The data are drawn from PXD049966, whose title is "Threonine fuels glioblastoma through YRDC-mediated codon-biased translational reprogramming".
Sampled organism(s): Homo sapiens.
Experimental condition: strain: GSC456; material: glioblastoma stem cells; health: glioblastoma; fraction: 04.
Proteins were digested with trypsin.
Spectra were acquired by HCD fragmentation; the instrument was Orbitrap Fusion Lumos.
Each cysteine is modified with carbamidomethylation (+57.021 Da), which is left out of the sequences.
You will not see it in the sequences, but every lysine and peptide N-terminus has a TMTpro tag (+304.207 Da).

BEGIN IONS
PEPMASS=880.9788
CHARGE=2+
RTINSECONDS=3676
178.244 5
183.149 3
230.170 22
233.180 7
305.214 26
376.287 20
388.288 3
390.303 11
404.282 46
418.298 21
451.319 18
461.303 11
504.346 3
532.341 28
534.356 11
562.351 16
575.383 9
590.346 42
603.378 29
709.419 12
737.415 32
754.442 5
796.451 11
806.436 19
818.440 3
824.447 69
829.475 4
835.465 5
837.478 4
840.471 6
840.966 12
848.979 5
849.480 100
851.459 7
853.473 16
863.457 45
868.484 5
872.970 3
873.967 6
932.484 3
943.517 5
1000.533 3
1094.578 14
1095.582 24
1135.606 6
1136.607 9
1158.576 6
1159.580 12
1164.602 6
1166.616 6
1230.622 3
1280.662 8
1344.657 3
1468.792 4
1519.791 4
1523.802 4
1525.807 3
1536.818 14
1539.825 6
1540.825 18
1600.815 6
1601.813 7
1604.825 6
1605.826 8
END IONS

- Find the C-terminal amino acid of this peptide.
  That is lysine (K).

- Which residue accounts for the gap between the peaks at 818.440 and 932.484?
  A residue mass of 114.043, that of asparagine (N), matches the observed gap of 114.044.

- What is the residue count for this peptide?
  It contains 10 residues.

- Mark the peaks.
  603.378 b3, 532.341 b2, 305.214 cleaved tag, 418.298 b1, 451.319 y1, 1094.578 y7-CH4SO, 390.303 a1, 534.356 y2-CH4SO, 575.383 a3, 1158.576 y7, 848.979 precursor-CH4SO++, 868.484 y5-CH4SO, 943.517 b6, 754.442 y4-CH4SO, 829.475 b5, 818.440 y4, 1000.533 b7, 932.484 y5, 504.346 a2

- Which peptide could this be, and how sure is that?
  LNAPENGYM(ox)K
Confidence: confident, 99%

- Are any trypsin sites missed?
  Missed sites: 0.

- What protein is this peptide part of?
  Sushi repeat-containing protein SRPX (SRPX, P78539), residues 265 to 274.

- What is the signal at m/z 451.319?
  m/z 451.319: y1, the last residue (K), charge 1+.